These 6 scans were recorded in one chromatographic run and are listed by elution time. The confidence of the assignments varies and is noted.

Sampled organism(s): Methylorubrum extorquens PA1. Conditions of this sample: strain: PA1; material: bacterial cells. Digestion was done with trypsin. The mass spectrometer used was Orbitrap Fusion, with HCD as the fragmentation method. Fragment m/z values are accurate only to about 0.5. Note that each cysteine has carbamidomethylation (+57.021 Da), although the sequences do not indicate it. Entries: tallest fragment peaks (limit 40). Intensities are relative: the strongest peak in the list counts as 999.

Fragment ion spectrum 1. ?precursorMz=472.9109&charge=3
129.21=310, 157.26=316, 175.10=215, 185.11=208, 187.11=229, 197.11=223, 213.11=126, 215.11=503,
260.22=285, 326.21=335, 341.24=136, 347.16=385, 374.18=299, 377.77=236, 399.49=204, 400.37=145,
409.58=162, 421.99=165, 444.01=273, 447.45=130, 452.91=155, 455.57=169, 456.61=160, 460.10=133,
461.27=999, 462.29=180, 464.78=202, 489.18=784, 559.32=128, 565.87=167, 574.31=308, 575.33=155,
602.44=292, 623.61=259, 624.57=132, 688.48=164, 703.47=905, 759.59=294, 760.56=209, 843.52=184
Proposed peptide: (carb)-KDRVDDALNATR
Conf.: moderate, 65%
Close rivals: K(carb)DRVDDALNATR [very weak, 25%]
Observed mass: 1415.711 Da
Ion assignments under the best match:
129.21=310 "none", 157.26=316 "none", 175.10=215 "y1+", 185.11=208 "none", 187.11=229 "none", 197.11=223 "none", 213.11=126 "none", 215.11=503 "none",
260.22=285 "none", 326.21=335 "none", 341.24=136 "none", 347.16=385 "y3+", 374.18=299 "none", 377.77=236 "b6-H2O++ or y10+++", 399.49=204 "none", 400.37=145 "none",
409.58=162 "none", 421.99=165 "none", 444.01=273 "none", 447.45=130 "none", 452.91=155 "none", 455.57=169 "none", 456.61=160 "none", 460.10=133 "none",
461.27=999 "y4+", 462.29=180 "y4+ M+1", 464.78=202 "none", 489.18=784 "none", 559.32=128 "none", 565.87=167 "y10++", 574.31=308 "y5+", 575.33=155 "y5+ M+1",
602.44=292 "none", 623.61=259 "y11++", 624.57=132 "none", 688.48=164 "none", 703.47=905 "none", 759.59=294 "none", 760.56=209 "none", 843.52=184 "b7+"

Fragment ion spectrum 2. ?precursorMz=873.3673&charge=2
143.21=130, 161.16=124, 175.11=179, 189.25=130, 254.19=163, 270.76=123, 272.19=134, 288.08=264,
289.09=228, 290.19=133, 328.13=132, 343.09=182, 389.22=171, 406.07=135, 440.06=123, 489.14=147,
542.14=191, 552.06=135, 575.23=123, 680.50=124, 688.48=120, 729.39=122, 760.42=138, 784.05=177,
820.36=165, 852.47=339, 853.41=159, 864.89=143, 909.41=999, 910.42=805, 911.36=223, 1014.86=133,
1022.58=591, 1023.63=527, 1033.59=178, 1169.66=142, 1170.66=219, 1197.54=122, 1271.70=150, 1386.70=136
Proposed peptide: STNGDTFLGGEDFDN(deam)R
Conf.: moderate, 75%
Close rivals: STN(deam)GDTFLGGEDFDNR [very weak, 15%]
Observed mass: 1744.720 Da
Ion assignments under the best match:
143.21=130 "none", 161.16=124 "a2+", 175.11=179 "y1+", 189.25=130 "b2+", 254.19=163 "none", 270.76=123 "none", 272.19=134 "y2-H2O+", 288.08=264 "none",
289.09=228 "none", 290.19=133 "none", 328.13=132 "none", 343.09=182 "b4-NH3+", 389.22=171 "none", 406.07=135 "none", 440.06=123 "none", 489.14=147 "none",
542.14=191 "none", 552.06=135 "none", 575.23=123 "none", 680.50=124 "none", 688.48=120 "none", 729.39=122 "none", 760.42=138 "none", 784.05=177 "none",
820.36=165 "none", 852.47=339 "none", 853.41=159 "y7+", 864.89=143 "none", 909.41=999 "none", 910.42=805 "y8+", 911.36=223 "y8+ M+1", 1014.86=133 "none",
1022.58=591 "none", 1023.63=527 "none", 1033.59=178 "none", 1169.66=142 "none", 1170.66=219 "y10+", 1197.54=122 "none", 1271.70=150 "y11+", 1386.70=136 "y12+"

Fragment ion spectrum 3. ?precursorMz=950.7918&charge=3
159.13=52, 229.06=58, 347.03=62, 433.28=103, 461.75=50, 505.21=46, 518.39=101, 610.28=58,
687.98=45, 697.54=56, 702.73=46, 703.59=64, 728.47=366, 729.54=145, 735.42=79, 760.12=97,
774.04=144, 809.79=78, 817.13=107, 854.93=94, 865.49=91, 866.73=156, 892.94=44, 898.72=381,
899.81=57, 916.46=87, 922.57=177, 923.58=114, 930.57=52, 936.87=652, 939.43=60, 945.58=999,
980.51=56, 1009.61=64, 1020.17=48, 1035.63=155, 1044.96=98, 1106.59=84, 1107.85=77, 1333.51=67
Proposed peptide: (carb)-DMGWDDEKVNVNGGAIAIGHPIGASGAR
Conf.: moderate, 80%
Observed mass: 2849.354 Da
Ion assignments:
159.13=52 "none", 229.06=58 "none", 347.03=62 "b3+", 433.28=103 "y9++", 461.75=50 "y10++", 505.21=46 "a4+", 518.39=101 "y6+", 610.28=58 "none",
687.98=45 "none", 697.54=56 "none", 702.73=46 "none", 703.59=64 "none", 728.47=366 "y8+", 729.54=145 "y8+ M+1", 735.42=79 "none", 760.12=97 "y17++",
774.04=144 "none", 809.79=78 "y18++", 817.13=107 "none", 854.93=94 "y26+++", 865.49=91 "y9+", 866.73=156 "y19++", 892.94=44 "none", 898.72=381 "none",
899.81=57 "none", 916.46=87 "y20++", 922.57=177 "y10+", 923.58=114 "y10+ M+1", 930.57=52 "none", 936.87=652 "none", 939.43=60 "none", 945.58=999 "none",
980.51=56 "none", 1009.61=64 "none", 1020.17=48 "none", 1035.63=155 "y11+", 1044.96=98 "y22++", 1106.59=84 "y12+", 1107.85=77 "none", 1333.51=67 "none"

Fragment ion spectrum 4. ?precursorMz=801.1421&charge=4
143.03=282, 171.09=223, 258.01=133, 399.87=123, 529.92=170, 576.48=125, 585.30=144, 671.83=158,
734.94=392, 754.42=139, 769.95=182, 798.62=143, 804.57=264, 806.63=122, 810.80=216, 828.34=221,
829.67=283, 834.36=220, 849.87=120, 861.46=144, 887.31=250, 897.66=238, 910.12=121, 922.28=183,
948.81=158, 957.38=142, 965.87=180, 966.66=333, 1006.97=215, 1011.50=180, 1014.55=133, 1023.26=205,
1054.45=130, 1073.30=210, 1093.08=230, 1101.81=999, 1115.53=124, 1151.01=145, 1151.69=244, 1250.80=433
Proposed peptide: VASSEEVAQVGTISAN(deam)GDKEIGEMIAHAMQK
Conf.: strong, 85%
Modified residues: deamidation on N16 | Monoisotopic mass: 3200.5329 Da | Explained intensity: 56% | Bond coverage: 13 of 30 | Observed mass: 3200.539 Da
Ion assignments:
143.03=282 "a2+", 171.09=223 "b2+", 258.01=133 "b3+", 399.87=123 "y7++", 529.92=170 "y9++", 576.48=125 "none", 585.30=144 "b6-H2O+", 671.83=158 "none",
734.94=392 "y21+++", 754.42=139 "none", 769.95=182 "none", 798.62=143 "y7+", 804.57=264 "none", 806.63=122 "none", 810.80=216 "none", 828.34=221 "none",
829.67=283 "y15++", 834.36=220 "y24+++", 849.87=120 "b18-H2O++", 861.46=144 "none", 887.31=250 "y16++", 897.66=238 "none", 910.12=121 "y26+++", 922.28=183 "none",
948.81=158 "none", 957.38=142 "none", 965.87=180 "y18++", 966.66=333 "none", 1006.97=215 "none", 1011.50=180 "y29+++", 1014.55=133 "none", 1023.26=205 "none",
1054.45=130 "none", 1073.30=210 "y20++", 1093.08=230 "none", 1101.81=999 "y21++", 1115.53=124 "y10+", 1151.01=145 "y22++", 1151.69=244 "none", 1250.80=433 "y24++"

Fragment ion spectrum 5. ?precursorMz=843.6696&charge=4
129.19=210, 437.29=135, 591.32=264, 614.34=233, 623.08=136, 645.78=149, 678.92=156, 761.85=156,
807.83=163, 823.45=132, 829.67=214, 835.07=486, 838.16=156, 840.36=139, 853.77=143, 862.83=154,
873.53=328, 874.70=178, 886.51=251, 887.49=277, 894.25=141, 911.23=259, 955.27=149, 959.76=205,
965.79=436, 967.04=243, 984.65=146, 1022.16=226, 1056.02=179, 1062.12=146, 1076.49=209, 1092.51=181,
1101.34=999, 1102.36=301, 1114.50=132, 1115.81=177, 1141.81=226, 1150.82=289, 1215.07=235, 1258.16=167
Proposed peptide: none found
Observed mass: 3370.649 Da

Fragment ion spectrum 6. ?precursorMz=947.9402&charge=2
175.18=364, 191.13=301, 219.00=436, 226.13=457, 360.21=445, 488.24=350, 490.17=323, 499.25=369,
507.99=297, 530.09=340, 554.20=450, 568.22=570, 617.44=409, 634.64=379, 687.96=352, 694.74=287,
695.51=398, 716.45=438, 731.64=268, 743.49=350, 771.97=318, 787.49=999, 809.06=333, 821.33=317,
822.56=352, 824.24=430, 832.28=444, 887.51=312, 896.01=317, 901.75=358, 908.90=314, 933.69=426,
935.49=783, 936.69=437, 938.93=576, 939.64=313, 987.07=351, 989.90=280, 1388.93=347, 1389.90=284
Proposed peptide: no reliable match
Observed mass: 1893.866 Da